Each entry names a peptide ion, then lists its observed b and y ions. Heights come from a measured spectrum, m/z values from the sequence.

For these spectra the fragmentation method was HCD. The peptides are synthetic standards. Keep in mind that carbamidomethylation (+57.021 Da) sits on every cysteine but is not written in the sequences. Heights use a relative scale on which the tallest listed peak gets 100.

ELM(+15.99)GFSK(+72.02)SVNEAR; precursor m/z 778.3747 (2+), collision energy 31
* 175.119 -> 43 "y1"
* 243.134 -> 6 "b2"
* 246.156 -> 32 "y2"
* 375.199 -> 13 "y3"
* 390.169 -> 21 "b3"
* 447.191 -> 5 "b4"
* 489.242 -> 38 "y4"
* 555.283 -> 2 "y9^2+"
* 588.310 -> 20 "y5"
* 594.259 -> 6 "b5"
* 675.342 -> 84 "y6"
* 713.853 -> 1 "y12^2+"
* 875.458 -> 37 "y7"
* 962.490 -> 100 "y8"
* 1109.559 -> 25 "y9"
* 1166.580 -> 84 "y10"
* 1181.551 -> 1 "b10"
* 1313.615 -> 5 "y11"
* 1381.630 -> 1 "b12"

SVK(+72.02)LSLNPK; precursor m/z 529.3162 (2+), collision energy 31
* 147.113 -> 44 "y1"
* 187.108 -> 44 "b2"
* 236.150 -> 1 "y4^2+"
* 244.166 -> 48 "y2"
* 358.208 -> 19 "y3"
* 387.224 -> 39 "b3"
* 436.266 -> 36 "y7^2+"
* 471.293 -> 12 "y4"
* 485.800 -> 4 "y8^2+"
* 500.308 -> 7 "b4"
* 558.325 -> 62 "y5"
* 671.409 -> 100 "y6"
* 871.525 -> 65 "y7"

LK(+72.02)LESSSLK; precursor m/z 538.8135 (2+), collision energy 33
* 147.113 -> 17 "y1"
* 260.197 -> 9 "y2"
* 314.207 -> 36 "b2"
* 347.229 -> 5 "y3"
* 427.292 -> 5 "b3"
* 434.261 -> 3 "y4"
* 482.271 -> 10 "y8^2+"
* 521.293 -> 10 "y5"
* 650.336 -> 37 "y6"
* 763.420 -> 100 "y7"
* 963.536 -> 26 "y8"

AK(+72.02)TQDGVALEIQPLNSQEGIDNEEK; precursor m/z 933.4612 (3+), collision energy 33
* 147.113 -> 24 "y1"
* 187.108 -> 6 "b3^2+"
* 272.160 -> 27 "b2"
* 276.155 -> 9 "y2"
* 373.208 -> 15 "b3"
* 386.695 -> 14 "b7^2+"
* 405.198 -> 7 "y3"
* 422.214 -> 24 "b8^2+"
* 478.756 -> 19 "b9^2+"
* 519.241 -> 23 "y4"
* 616.294 -> 10 "b5"
* 634.268 -> 41 "y5"
* 673.315 -> 8 "b6"
* 736.847 -> 15 "y13^2+"
* 747.352 -> 9 "y6"
* 772.384 -> 35 "b7"
* 804.373 -> 53 "y7"
* 843.421 -> 42 "b8"
* 933.416 -> 36 "y8"
* 933.484 -> 23 "b17^2+"
* 956.505 -> 15 "b9"
* 1061.475 -> 10 "y9"
* 1085.547 -> 21 "b10"
* 1148.507 -> 28 "y10"
* 1262.550 -> 31 "y11"
* 1472.686 -> 100 "y13"

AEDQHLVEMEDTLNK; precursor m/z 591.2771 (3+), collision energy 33
* 147.113 -> 45 "y1"
* 201.087 -> 71 "b2"
* 261.156 -> 100 "y2"
* 291.119 -> 5 "b5^2+"
* 316.114 -> 8 "b3"
* 347.661 -> 7 "b6^2+"
* 374.240 -> 32 "y3"
* 397.196 -> 7 "b7^2+"
* 425.702 -> 5 "y7^2+"
* 475.287 -> 65 "y4"
* 581.231 -> 65 "b5"
* 590.314 -> 82 "y5"
* 664.829 -> 25 "y11^2+"
* 694.315 -> 82 "b6"
* 719.357 -> 81 "y6"
* 786.372 -> 21 "y13^2+"
* 793.384 -> 55 "b7"
* 850.398 -> 74 "y7"
* 850.893 -> 16 "y14^2+"
* 922.427 -> 74 "b8"
* 979.440 -> 73 "y8"
* 1053.467 -> 12 "b9"
* 1078.509 -> 57 "y9"
* 1182.510 -> 4 "b10"
* 1191.593 -> 40 "y10"
* 1328.651 -> 6 "y11"

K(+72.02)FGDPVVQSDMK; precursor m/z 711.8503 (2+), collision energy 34
* 147.113 -> 38 "y1"
* 278.153 -> 14 "y2"
* 348.192 -> 32 "b2"
* 405.213 -> 21 "b3"
* 480.212 -> 19 "y4"
* 520.240 -> 20 "b4"
* 608.271 -> 22 "y5"
* 707.339 -> 32 "y6"
* 806.408 -> 6 "y7"
* 903.460 -> 100 "y8"
* 1018.487 -> 10 "y9"
* 1075.509 -> 60 "y10"
* 1222.577 -> 18 "y11"

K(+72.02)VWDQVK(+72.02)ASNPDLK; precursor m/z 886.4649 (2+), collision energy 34
* 147.113 -> 31 "y1"
* 260.197 -> 42 "y2"
* 300.192 -> 93 "b2"
* 472.277 -> 100 "y4"
* 486.271 -> 33 "b3"
* 586.320 -> 33 "y5"
* 601.298 -> 11 "b4"
* 673.352 -> 37 "y6"
* 729.357 -> 27 "b5"
* 744.389 -> 78 "y7"
* 828.425 -> 17 "b6"
* 944.505 -> 80 "y8"
* 1043.573 -> 42 "y9"
* 1171.632 -> 16 "y10"
* 1286.659 -> 39 "y11"
* 1472.738 -> 49 "y12"

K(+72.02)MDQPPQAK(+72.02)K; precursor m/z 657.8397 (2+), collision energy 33
* 147.113 -> 8 "y1"
* 322.192 -> 1 "y5^2+"
* 332.164 -> 21 "b2"
* 347.229 -> 12 "y2"
* 370.719 -> 4 "y6^2+"
* 418.266 -> 11 "y3"
* 447.191 -> 24 "b3"
* 546.325 -> 3 "y4"
* 575.249 -> 7 "b4"
* 643.377 -> 19 "y5"
* 672.302 -> 1 "b5"
* 740.430 -> 100 "y6"
* 769.355 -> 1 "b6"
* 868.489 -> 4 "y7"
* 968.451 -> 2 "b8"
* 983.516 -> 23 "y8"
* 1114.556 -> 10 "y9"
* 1168.567 -> 1 "b9"

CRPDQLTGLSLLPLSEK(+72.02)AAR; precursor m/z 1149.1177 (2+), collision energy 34
* 175.119 -> 100 "y1"
* 517.309 -> 20 "y4"
* 943.521 -> 54 "y8"
* 1256.721 -> 24 "y11"
* 1426.826 -> 23 "y13"
* 1527.874 -> 17 "y14"
* 1769.017 -> 74 "y16"

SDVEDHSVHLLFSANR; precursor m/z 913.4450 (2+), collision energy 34
* 175.119 -> 29 "y1"
* 203.066 -> 12 "b2"
* 289.162 -> 6 "y2"
* 302.135 -> 10 "b3"
* 360.199 -> 7 "y3"
* 431.177 -> 3 "b4"
* 447.231 -> 22 "y4"
* 479.267 -> 5 "y8^2+"
* 503.715 -> 4 "b9^2+"
* 546.204 -> 5 "b5"
* 560.257 -> 7 "b10^2+"
* 594.299 -> 39 "y5"
* 640.847 -> 29 "y11^2+"
* 683.263 -> 21 "b6"
* 698.360 -> 13 "y12^2+"
* 707.383 -> 48 "y6"
* 762.881 -> 10 "y13^2+"
* 770.295 -> 24 "b7"
* 812.416 -> 11 "y14^2+"
* 820.468 -> 41 "y7"
* 869.364 -> 12 "b8"
* 869.929 -> 3 "y15^2+"
* 957.526 -> 100 "y8"
* 1006.422 -> 15 "b9"
* 1056.595 -> 39 "y9"
* 1119.506 -> 14 "b10"
* 1143.627 -> 65 "y10"
* 1232.591 -> 10 "b11"
* 1280.686 -> 16 "y11"
* 1379.659 -> 6 "b12"
* 1395.713 -> 14 "y12"
* 1524.755 -> 4 "y13"

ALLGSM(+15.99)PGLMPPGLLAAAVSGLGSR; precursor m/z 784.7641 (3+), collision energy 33
* 175.119 -> 20 "y1"
* 185.128 -> 27 "b2"
* 262.151 -> 5 "y2"
* 298.213 -> 5 "b3"
* 319.172 -> 19 "y3"
* 355.234 -> 3 "b4"
* 432.257 -> 7 "y4"
* 442.266 -> 4 "b5"
* 489.278 -> 51 "y5"
* 576.310 -> 81 "y6"
* 589.301 -> 10 "b6"
* 634.870 -> 13 "y14^2+"
* 675.378 -> 61 "y7"
* 683.396 -> 89 "y15^2+"
* 746.416 -> 77 "y8"
* 817.453 -> 100 "y9"
* 856.460 -> 16 "b9"
* 888.490 -> 92 "y10"
* 987.500 -> 54 "b10"
* 1001.574 -> 34 "y11"
* 1114.658 -> 6 "y12"
* 1171.679 -> 11 "y13"
* 1238.627 -> 12 "b13"
* 1268.732 -> 22 "y14"
* 1351.711 -> 18 "b14"
* 1365.785 -> 30 "y15"